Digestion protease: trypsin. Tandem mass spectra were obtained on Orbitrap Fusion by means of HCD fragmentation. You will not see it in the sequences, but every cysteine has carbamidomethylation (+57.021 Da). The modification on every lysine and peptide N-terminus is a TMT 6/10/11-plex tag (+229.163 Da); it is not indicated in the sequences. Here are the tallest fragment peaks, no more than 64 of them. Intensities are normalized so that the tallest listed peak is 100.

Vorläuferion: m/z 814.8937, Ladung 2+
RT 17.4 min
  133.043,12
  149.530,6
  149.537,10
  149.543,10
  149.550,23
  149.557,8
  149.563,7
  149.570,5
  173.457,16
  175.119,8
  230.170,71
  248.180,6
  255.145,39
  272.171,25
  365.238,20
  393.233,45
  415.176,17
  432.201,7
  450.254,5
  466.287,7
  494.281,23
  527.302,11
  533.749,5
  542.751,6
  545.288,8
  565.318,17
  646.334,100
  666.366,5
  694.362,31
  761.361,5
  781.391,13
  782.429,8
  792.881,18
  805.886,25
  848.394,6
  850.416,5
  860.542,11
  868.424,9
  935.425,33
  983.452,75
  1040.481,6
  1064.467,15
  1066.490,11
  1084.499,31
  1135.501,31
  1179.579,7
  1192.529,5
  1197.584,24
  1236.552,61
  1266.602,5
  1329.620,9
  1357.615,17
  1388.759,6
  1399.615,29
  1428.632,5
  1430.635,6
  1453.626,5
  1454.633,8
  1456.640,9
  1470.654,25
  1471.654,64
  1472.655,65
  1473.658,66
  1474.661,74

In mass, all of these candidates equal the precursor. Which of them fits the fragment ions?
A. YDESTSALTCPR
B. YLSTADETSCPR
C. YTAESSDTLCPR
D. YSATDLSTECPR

Best fit: C
The b and y ion matches total 9 for A, 7 for B, 21 for C and 7 for D.

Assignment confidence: 99%
Annotation: 133.04 [imm(C(cam))], 175.12 [y1+], 230.17 [whole tag], 255.15 [y2-NH3+], 272.17 [y2+], 365.24 [a1+], 393.23 [b1+], 415.18 [y3-NH3+], 432.20 [y3+], 466.29 [a2+], 494.28 [b2+], 545.29 [y4+], 565.32 [b3+], 646.33 [y5+], 666.37 [a4+], 694.36 [b4+], 761.36 [y6+], 781.39 [b5+], 805.89 [precursor-H2O++], 848.39 [y7+], 850.42 [b6-H2O+], 868.42 [b6+], 935.43 [y8+], 983.45 [b7+], 1064.47 [y9+], 1066.49 [b8-H2O+], 1084.50 [b8+], 1135.50 [y10+], 1179.58 [b9-H2O+], 1197.58 [b9+], 1236.55 [y11+], 1329.62 [a10+], 1357.62 [b10+]